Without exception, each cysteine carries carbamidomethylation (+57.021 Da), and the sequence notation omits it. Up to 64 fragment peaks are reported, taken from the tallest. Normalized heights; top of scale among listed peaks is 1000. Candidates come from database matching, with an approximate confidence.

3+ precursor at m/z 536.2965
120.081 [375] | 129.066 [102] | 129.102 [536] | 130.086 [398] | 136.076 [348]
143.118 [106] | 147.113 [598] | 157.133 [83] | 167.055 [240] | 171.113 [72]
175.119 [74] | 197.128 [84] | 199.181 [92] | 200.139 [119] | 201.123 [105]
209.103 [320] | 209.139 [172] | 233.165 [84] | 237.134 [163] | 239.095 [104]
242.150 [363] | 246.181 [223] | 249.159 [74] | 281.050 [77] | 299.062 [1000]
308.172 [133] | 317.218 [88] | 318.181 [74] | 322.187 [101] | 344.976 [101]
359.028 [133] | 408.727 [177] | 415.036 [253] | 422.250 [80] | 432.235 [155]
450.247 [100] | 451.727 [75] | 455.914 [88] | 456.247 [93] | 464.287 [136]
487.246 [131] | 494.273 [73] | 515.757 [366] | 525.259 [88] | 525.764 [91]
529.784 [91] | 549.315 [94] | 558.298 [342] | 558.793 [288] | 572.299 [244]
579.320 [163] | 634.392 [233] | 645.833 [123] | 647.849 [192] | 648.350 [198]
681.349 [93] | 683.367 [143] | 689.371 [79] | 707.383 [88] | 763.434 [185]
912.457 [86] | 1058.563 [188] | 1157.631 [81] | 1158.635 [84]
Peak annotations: 147.113 y1 +K; 246.181 y2 +V; 317.218 y3 +A; 464.287 y4 +F; 634.392 y6 +GI; 763.434 y7 +E; 1058.563 y10 +ASH; 529.784 y10(2+); 1157.631 y11 +V; 579.320 y11(2+); 647.849 y12(2+) +H; 683.367 y13(2+) +A; 455.914 y13(3+); 129.066 b2 +GA; 242.150 b3 +L; 450.247 b5 +AH; 549.315 b6 +V; 707.383 b8 +AS; 487.246 b10(2+) +HE; 515.757 b11(2+) +G; 572.299 b12(2+) +I; 645.833 b13(2+) +F; 681.349 b14(2+) +A; 129.102 y1-18; 130.086 y1-17; 432.235 b5-18; 689.371 b8-18; 422.250 a5; 143.118 internal-VA-28; 171.113 internal-VA; 209.103 internal-AH; 209.139 internal-HV-28; 237.134 internal-HV; 308.172 internal-AHV; 318.181 internal-GIF; 322.187 internal-LAH; 120.081 immonium F; 456.247 y13(3+) isotope; 648.350 y12(2+) isotope; 1158.635 y11 isotope
Shortlist:
#1 GALAHVASHEGIFAVK	99%
Mods: none | Elemental formula: C73H115N21O20 | Theoretical neutral mass: 1605.8627 Da | Bonds covered: 13 of 15 | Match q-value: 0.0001 | Protein match: Dihydrolipoyl dehydrogenase (lpdA, B5Y9P9) | Protein positions: 305-320 | Protein's organism: Coprothermobacter proteolyticus | Measured neutral mass: 1605.868 Da | Order not fixed by the main ion series: G1-A2, A7-S8

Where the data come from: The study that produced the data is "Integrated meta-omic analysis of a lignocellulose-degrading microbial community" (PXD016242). Recorded for this sample: organism: SEM1b microbial consortium (Ruminiclostridium thermocellum, Coprothermobacter proteolyticus, Methanothermobacter thermautotrophicus and others); material: cells from culture; medium: spruce cellulose medium; time: 23 h. The digesting enzyme was trypsin. Precursors were fragmented using HCD; instrument: Q Exactive.